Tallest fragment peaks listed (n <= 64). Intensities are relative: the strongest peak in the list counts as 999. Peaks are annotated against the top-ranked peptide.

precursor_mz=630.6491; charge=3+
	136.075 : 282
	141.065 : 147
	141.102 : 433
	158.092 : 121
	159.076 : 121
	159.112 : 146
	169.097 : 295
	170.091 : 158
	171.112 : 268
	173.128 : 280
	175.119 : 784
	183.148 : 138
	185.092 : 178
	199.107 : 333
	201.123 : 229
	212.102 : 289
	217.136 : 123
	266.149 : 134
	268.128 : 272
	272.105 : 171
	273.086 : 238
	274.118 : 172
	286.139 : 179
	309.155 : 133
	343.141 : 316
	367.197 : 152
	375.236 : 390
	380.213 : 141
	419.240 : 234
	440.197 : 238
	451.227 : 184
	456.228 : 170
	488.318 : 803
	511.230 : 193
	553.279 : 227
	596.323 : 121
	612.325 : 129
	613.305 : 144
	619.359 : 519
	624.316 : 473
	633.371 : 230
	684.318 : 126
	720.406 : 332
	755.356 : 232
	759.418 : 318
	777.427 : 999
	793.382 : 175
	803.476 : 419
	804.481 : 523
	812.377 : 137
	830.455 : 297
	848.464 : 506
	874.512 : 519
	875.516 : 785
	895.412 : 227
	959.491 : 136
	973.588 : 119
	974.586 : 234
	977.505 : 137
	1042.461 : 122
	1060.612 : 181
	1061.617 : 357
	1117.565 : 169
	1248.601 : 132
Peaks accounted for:
internal GT-18 141.065
a2 141.102
y1-17 158.092
internal GT 159.076
b2 169.097
internal TV-28 173.128
y1 175.119
internal TV 201.123
internal PN 212.102
b3 266.149
internal PPN 309.155
internal PNM 343.141
y3 375.236
y7-18^2 380.213
internal PPNM 440.197
internal PNMI 456.228
y4 488.318
b5 511.230
internal PPNMI 553.279
a6 596.323
y5 619.359
b6 624.316
internal PPNMIM 684.318
y6 720.406
b7 755.356
y7-18 759.418
y7 777.427
b8 812.377
y8-18 830.455
y8 848.464
b9-18 895.412
y9-18 959.491
y9 977.505
b10 1042.461
y11-18 1117.565
y12-18 1248.601
Best candidate: APPNMIMGTEAGTMLTVR
Confidence in the match: very high
Competing matches: n/a
Monoisotopic mass: 1888.9209 Da
Precursor mass error: +2.4 ppm
Cleavages seen: 14 of 17
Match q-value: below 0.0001
Observed mass: 1888.925 Da

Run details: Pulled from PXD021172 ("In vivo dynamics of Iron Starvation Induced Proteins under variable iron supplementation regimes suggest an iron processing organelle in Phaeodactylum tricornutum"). The origin of the sample is Phaeodactylum tricornutum. Sample conditions: material: cells. Enzyme: trypsin. MS/MS acquired on Q Exactive Plus.